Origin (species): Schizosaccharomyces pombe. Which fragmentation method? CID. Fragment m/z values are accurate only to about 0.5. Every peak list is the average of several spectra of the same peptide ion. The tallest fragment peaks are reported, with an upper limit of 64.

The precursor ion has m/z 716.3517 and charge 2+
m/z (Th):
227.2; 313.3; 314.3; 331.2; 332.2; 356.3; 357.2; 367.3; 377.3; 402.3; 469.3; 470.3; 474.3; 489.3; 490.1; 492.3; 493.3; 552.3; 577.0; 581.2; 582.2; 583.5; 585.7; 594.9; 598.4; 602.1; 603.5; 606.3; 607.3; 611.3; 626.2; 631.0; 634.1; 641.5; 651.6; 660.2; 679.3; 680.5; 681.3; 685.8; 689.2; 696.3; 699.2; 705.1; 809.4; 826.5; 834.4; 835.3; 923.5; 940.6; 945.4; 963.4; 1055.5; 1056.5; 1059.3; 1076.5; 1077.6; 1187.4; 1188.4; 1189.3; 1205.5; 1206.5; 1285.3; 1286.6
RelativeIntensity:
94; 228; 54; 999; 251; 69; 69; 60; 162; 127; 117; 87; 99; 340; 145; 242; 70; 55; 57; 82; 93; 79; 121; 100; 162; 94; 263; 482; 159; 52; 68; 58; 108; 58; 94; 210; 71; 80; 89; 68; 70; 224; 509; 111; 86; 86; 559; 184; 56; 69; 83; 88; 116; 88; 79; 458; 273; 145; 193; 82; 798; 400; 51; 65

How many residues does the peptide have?
The peptide has 12 residues.

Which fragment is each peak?
y3 +TEK: 377.3
y4 +D: 492.3
y5 +N: 606.3
y7 +DL: 834.4
y9 +NQ: 1076.5
y10 +E: 1205.5
y10^2: 603.5
b2 +II: 227.2
b3 +E: 356.3
b4 +N: 470.3
b5 +Q: 598.4
b7 +DL: 826.5
b8 +N: 940.6
b9 +D: 1055.5
y4-H2O: 474.3
y8-NH3: 945.4
b6-NH3: 696.3
b7-NH3: 809.4
b8-NH3: 923.5
y4+i: 493.3
y5+i: 607.3
y7+i: 835.3
b9+i: 1056.5
y9+i: 1077.6
y10+i: 1206.5

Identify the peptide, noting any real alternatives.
{"IIENQDLNDTEK": "99%"}

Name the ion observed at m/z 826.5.
The peak at m/z 826.5 comes from b7, that is, the first 7 residues (IIENQDL), charge 1+.